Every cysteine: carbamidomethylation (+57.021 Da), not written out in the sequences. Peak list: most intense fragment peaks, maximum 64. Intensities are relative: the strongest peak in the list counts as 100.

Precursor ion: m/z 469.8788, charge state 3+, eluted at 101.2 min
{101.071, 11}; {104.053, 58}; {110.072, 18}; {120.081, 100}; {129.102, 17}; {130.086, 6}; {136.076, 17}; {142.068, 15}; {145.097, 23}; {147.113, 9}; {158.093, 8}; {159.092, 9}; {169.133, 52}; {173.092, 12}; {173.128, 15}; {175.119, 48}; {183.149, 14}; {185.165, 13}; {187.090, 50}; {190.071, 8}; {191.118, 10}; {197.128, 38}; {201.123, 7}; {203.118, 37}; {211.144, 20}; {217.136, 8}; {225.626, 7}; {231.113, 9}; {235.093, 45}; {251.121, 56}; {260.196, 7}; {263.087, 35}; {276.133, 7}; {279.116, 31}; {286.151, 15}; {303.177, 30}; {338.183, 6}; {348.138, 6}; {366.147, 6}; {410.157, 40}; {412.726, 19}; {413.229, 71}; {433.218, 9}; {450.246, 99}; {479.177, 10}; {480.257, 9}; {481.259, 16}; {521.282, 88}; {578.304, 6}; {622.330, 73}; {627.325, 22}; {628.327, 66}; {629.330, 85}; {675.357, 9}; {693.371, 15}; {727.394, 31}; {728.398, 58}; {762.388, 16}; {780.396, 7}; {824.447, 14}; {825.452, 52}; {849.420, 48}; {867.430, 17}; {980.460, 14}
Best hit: MMFMSSATAFQR 0.99
Monoisotopic mass: 1406.6145 Da; Explained intensity: 53%; Bond coverage: 10 of 11; Taxon: Mus musculus; Observed mass: 1406.615 Da; Stretches of unproven order: none
Ion assignments:
| m/z | ion |
|---|---|
| 175.119 | y1 |
| 303.177 | y2 |
| 450.246 | y3 |
| 225.626 | y3 2+ |
| 521.282 | y4 |
| 622.330 | y5 |
| 693.371 | y6 |
| 780.396 | y7 |
| 867.430 | y8 |
| 263.087 | b2 |
| 410.157 | b3 |
| 158.093 | y1-NH3 |
| 286.151 | y2-NH3 |
| 433.218 | y3-NH3 |
| 675.357 | y6-H2O |
| 338.183 | y6-H2O 2+ |
| 762.388 | y7-H2O |
| 849.420 | y8-H2O |
| 980.460 | y9-H2O |
| 235.093 | a2 |
| 145.097 | int(AT-CO) |
| 173.092 | int(AT) |
| 251.121 | int(MF-CO) |
| 276.133 | int(FQ) |
| 279.116 | int(MF) |
| 348.138 | int(FMS-H2O) |
| 366.147 | int(FMS) |
| 101.071 | immonium Q |
| 104.053 | immonium M |
| 120.081 | immonium F |

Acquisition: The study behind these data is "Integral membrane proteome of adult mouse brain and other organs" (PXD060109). Sample organism: Mus musculus. For digestion, trypsin was used.